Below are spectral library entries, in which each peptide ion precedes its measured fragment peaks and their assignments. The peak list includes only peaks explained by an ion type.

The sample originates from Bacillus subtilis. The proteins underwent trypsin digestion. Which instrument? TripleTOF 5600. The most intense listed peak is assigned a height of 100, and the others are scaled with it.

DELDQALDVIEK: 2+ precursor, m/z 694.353
[
'101.07','7' <Q immonium>
'129.10','12' <y1-H2O>
'130.09','8' <y1-NH3>
'147.11','27' <y1>
'201.12','6' <internal LD-CO>
'217.08','79' <a2>
'229.12','11' <internal LD>
'244.09','7' <internal DQ>
'245.08','100' <b2>
'258.14','21' <y2-H2O>
'276.15','9' <y2>
'315.13','6' <internal DQA>
'328.19','6' <internal LDV>
'389.24','12' <y3>
'488.31','18' <y4>
'585.32','7' <y5-H2O>
'603.34','10' <y5>
'716.42','11' <y6>
]
How sure: 0.99

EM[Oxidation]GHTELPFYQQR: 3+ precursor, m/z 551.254
[
'86.10','42' <L/I immonium>
'101.07','10' <Q immonium>
'110.07','18' <H immonium>
'120.08','12' <F immonium>
'136.07','41' <Y immonium>
'158.09','10' <y1-NH3>
'175.12','31' <y1>
'195.09','16' <internal GH>
'217.13','37' <internal PF-CO>
'245.13','28' <internal PF>
'278.12','12' <internal GHT-H2O>
'286.15','21' <y2-NH3>
'292.13','14' <internal YQ>
'296.13','15' <internal GHT>
'303.18','16' <y2>
'407.16','14' <b4-CH4SO>
'414.20','19' <y3-NH3>
'419.71','10' <y6++>
'431.24','32' <y3>
'453.16','15' <b4-H2O>
'471.16','9' <b4>
'554.20','14' <b5-H2O>
'572.21','10' <b5>
'594.29','100' <y4>
'673.26','10' <a6>
'683.24','33' <b6-H2O>
'701.26','12' <b6>
'741.37','95' <y5>
'750.34','17' <b7-CH4SO>
'796.33','16' <b7-H2O>
'814.34','13' <b7>
'838.42','61' <y6>
]
How sure: 0.99